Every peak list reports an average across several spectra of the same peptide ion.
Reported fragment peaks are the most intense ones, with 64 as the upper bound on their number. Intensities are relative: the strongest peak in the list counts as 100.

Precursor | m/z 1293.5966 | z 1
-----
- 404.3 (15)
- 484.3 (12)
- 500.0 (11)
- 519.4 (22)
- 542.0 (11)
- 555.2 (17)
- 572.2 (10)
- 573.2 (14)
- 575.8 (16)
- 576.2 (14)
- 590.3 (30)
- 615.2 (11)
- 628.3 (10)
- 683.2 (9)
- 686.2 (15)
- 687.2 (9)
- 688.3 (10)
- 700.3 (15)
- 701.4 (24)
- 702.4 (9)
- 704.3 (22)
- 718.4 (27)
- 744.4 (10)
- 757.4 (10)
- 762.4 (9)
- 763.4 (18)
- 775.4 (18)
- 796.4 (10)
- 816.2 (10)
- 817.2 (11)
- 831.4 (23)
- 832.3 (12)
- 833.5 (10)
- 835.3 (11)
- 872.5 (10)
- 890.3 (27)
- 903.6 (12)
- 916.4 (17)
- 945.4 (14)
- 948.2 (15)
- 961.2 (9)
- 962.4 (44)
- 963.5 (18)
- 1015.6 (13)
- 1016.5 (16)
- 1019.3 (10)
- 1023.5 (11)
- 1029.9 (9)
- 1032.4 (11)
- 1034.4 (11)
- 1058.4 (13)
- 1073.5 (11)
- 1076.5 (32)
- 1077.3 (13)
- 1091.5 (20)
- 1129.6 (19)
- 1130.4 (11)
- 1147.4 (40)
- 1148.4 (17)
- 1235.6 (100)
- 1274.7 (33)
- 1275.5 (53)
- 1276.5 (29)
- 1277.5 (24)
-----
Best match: MAEMIQADWAK
Probability correct: 99%
Mods: none; Chemical formula: C56H88N14O17S2; Calculated monoisotopic mass: 1292.5893 Da; Intensity explained: 47%; Protein's organism: Escherichia coli; Residues the ladder does not order: M1-A2
Annotation: 404.3 y3, 590.3 y5, 718.4 y6, 831.4 y7, 962.4 y8, 1091.5 y9, 576.2 b5, 704.3 b6, 775.4 b7, 890.3 b8, 1076.5 b9, 1147.4 b10, 572.2 y5-H2O, 700.3 y6-H2O, 1073.5 y9-H2O, 686.2 b6-H2O, 757.4 b7-H2O, 872.5 b8-H2O, 1058.4 b9-H2O, 1129.6 b10-H2O, 1275.5 precursor-H2O, 832.3 y7 M+1, 963.5 y8 M+1, 1077.3 b9 M+1, 1130.4 b10-H2O M+1, 1148.4 b10 M+1

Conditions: Sample from Escherichia coli. These are CID spectra. Fragments were measured at unit resolution, so match them within 0.5 m/z.